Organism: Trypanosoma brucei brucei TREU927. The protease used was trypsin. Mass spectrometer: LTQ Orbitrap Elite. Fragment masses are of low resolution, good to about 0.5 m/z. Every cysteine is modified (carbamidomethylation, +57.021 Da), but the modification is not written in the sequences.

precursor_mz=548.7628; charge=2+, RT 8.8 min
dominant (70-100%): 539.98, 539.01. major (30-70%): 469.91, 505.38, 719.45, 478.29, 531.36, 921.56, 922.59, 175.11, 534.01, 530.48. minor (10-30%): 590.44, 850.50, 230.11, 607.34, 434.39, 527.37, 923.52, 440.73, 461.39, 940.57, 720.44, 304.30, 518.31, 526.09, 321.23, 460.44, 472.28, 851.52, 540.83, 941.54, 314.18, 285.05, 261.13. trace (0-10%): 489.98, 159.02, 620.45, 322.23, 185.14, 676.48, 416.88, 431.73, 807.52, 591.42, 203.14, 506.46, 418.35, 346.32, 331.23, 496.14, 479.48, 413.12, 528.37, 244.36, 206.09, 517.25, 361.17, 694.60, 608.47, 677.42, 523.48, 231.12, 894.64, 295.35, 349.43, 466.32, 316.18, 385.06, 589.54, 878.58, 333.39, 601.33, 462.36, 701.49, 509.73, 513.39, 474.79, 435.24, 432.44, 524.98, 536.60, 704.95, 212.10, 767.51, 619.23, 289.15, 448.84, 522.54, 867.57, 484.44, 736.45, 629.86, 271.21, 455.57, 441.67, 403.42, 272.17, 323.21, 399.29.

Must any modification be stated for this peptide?
None to report.

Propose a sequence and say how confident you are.
SAAMEEFRR (confidence 99%)

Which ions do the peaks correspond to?
539.98 → p-H2O 2+
469.91 → y(7) 2+
505.38 → y(8) 2+
478.29 → y(3)
175.11 → y(1)
230.11 → b(3)
607.34 → y(4)
434.39 → y(6) 2+
304.30 → y(4) 2+
472.28 → b(5)-H2O
314.18 → y(2)-NH3
159.02 → b(2)
331.23 → y(2)
479.48 → y(3) isotope
361.17 → b(4)
608.47 → y(4) isotope
601.33 → b(6)-H2O
212.10 → b(3)-H2O
619.23 → b(6)
736.45 → y(5)

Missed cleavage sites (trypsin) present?
1, C-terminal to R8.

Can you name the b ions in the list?
b2, b3, b4 and b6.